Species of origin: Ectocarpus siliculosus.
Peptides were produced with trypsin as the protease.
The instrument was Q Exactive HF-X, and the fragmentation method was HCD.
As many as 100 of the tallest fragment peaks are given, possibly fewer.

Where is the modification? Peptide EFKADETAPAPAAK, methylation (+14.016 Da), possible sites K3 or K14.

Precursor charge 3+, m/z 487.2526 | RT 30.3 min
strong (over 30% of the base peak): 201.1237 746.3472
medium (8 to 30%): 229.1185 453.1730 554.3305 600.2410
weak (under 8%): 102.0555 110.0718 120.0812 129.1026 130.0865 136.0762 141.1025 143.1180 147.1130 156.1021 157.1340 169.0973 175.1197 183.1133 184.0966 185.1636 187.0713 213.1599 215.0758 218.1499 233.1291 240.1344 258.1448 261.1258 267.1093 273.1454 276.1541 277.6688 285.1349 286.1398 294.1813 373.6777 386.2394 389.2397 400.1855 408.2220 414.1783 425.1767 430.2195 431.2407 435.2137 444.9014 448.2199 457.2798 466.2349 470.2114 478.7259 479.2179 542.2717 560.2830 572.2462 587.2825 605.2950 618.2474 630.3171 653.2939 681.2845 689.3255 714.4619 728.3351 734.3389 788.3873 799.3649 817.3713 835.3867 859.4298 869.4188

The modified residue is K3: EFK[Methyl]ADETAPAPAAK. The evidence from y1 at 147.1130, y4 at 386.2394 and y6 at 554.3305 fits K3 and not K14.

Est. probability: 99%
Annotated peaks:
y2-NH3: 201.1237
y6: 554.3305
y4: 386.2394
y1-H2O: 129.1026
y1: 147.1130
y6++: 277.6688
imm(F): 120.0812
b7-H2O: 817.3713
int APA: 240.1344
y1-NH3: 130.0865
b5-H2O: 587.2825
a1: 102.0555
b6: 734.3389
int PAPAA: 408.2220
y5: 457.2798
b7: 835.3867
b5: 605.2950
y2: 218.1499
Looks chimeric with: DLGEEHFK [z=2] - b2 229.1185, b3 286.1398, y2 294.1813, y3 431.2407, y4 560.2830, b6 681.2845, y5 689.3255, y6 746.3472, y7 859.4298